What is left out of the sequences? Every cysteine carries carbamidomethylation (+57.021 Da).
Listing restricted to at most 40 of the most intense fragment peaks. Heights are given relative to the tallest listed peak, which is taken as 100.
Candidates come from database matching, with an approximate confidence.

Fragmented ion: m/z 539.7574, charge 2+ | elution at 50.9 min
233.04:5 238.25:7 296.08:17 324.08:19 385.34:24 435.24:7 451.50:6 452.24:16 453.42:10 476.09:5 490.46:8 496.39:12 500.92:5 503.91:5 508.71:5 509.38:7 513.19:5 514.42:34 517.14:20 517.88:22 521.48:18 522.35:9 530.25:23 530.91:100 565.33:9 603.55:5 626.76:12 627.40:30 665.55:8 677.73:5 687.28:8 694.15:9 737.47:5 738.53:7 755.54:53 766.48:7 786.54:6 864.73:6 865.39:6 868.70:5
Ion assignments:
| m/z | ion |
|---|---|
| 238.25 | y2 |
| 385.34 | y3 |
| 514.42 | y4 |
| 627.40 | y5 |
| 755.54 | y6 |
| 324.08 | b2 |
| 452.24 | b3 |
| 565.33 | b4 |
| 496.39 | y4-H2O |
| 737.47 | y6-H2O |
| 738.53 | y6-NH3 |
| 435.24 | b3-NH3 |
| 296.08 | a2 |
| 530.91 | p-H2O++ |
Peptide call: CYQLEFGR(+6.02) (99%)
Modified residues: a heavy SILAC label on R8
Error: -0.6 ppm
Share of listed intensity explained: 59%
Cleavages seen: 5 of 7
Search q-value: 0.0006
From protein: Annexin A7 (Anxa7, Q07076)
Observed mass: 1077.500 Da
Residues the ladder does not order: C1-Y2, G7-R8

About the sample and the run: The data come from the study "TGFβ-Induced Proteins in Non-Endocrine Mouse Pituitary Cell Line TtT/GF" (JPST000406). The material is from Mus musculus. Peptides were produced with trypsin as the protease. The mass spectrometer used for acquisition was LTQ Orbitrap. Fragment m/z values are accurate only to about 0.5.